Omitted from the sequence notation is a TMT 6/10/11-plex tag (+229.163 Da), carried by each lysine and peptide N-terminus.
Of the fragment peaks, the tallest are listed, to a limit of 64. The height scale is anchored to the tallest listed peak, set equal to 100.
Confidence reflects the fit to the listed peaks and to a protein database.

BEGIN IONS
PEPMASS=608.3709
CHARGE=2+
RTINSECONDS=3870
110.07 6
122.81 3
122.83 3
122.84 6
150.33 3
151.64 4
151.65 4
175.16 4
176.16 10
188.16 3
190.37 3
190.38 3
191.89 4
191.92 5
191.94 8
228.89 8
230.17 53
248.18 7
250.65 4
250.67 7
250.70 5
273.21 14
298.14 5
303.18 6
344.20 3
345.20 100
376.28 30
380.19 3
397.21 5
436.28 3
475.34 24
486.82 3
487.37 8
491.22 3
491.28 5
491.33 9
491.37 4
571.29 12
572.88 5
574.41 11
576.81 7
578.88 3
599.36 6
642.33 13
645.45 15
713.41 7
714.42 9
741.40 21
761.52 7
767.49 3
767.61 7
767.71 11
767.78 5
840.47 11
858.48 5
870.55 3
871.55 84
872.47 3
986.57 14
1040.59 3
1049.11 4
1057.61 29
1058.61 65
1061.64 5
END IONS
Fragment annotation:
230.17	whole tag
298.14	internal-PEA
345.20	b1
376.28	y1
397.21	internal-PEAV
436.28	y6 2+
475.34	y2
571.29	b3
574.41	y3
599.36	parent-H2O 2+
642.33	b4
645.45	y4
741.40	b5
840.47	b6
871.55	y6
Putative IDs:
#1 DPEAVVK - near certain
Modified residues: only the fixed ones; Chemical formula: C49[13C]8H96N10[15N]2O16; Bonds covered: 5 of 6; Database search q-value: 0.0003; Protein's organism: Lacticaseibacillus rhamnosus; Neutral mass: 1214.727 Da

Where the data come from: This sample is of Lacticaseibacillus rhamnosus origin. The study compares the proteomes of naturally secreted extracellular vesicles (EVs) and artificially generated cell-derived vesicles (CDVs) from a water kefir isolate of Lactobacillus rhamnosus. The vesicle types were also compared in antioxidant and anti-inflammatory cell assays. Six samples were TMT 6-plex labelled and pooled into one LC-MS/MS run. Sample conditions: strain: BS-Pro-8 (KCTC 15876BP); material: bacterial vesicles (extracellular vesicles and cell-derived vesicles, pooled); method: TMT 6-plex, nano-LC C18, Orbitrap Exploris 480; tmt channels: extracellular vesicles and cell-derived vesicles. Digestion enzyme: trypsin. The data were collected using HCD fragmentation.